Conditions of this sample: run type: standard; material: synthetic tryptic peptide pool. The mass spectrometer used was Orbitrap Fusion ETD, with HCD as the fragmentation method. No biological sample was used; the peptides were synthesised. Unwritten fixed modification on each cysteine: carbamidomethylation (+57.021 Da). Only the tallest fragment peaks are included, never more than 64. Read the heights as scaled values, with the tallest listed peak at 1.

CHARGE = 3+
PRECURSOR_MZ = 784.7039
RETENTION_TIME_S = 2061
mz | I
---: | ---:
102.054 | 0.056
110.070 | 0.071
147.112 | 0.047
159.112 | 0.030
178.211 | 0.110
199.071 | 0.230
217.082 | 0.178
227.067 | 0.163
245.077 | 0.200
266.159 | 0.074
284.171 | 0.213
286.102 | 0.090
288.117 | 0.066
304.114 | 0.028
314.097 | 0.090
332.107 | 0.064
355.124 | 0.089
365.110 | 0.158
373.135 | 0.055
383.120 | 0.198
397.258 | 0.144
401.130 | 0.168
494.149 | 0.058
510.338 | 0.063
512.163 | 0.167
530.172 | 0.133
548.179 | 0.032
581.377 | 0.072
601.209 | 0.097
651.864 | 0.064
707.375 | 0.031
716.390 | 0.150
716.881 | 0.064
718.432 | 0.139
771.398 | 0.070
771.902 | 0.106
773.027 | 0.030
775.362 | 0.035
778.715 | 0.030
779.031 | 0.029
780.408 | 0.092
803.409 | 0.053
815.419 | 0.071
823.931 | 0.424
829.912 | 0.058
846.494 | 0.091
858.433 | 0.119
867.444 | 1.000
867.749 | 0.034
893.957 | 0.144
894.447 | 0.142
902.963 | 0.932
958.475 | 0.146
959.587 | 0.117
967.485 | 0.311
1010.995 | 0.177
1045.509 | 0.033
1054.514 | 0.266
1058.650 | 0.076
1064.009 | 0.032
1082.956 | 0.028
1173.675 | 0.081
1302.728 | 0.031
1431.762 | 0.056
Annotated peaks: 147.112 y1, 284.171 y2, 397.258 y3, 510.338 y4, 581.377 y5, 718.432 y6, 846.494 y7, 959.587 y8, 1058.650 y9, 1173.675 y10, 1302.728 y11, 651.864 y11^2, 1431.762 y12, 716.390 y12^2, 780.408 y13^2, 823.931 y14^2, 867.444 y15^2, 902.963 y16^2, 967.485 y17^2, 1010.995 y18^2, 1054.514 y19^2, 245.077 b2, 332.107 b3, 548.179 b5, 266.159 y2-18, 707.375 y12-18^2, 771.398 y13-18^2, 771.902 y13-17^2, 815.419 y14-17^2, 858.433 y15-18^2, 893.957 y16-18^2, 894.447 y16-17^2, 958.475 y17-18^2, 1045.509 y19-18^2, 227.067 b2-18, 314.097 b3-18, 401.130 b4-18, 530.172 b5-18, 601.209 b6-18, 102.054 a1, 217.082 a2, 304.114 a3, 778.715 parent-18^3, 779.031 parent-17^3, 288.117 int(SEA), 110.070 Imm-H, 716.881 y12^2 13C
Candidates: {"EDSSEASSQEEDVLQHAIIHK": "99%"}
Modified residues: none | Calculated mass: 2351.0877 Da | Precursor mass error: +0.9 ppm | Explained intensity: 83% | Bonds covered: 19 of 20 | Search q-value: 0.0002 | Observed mass: 2351.090 Da | Order not shown by the fragments: E1-D2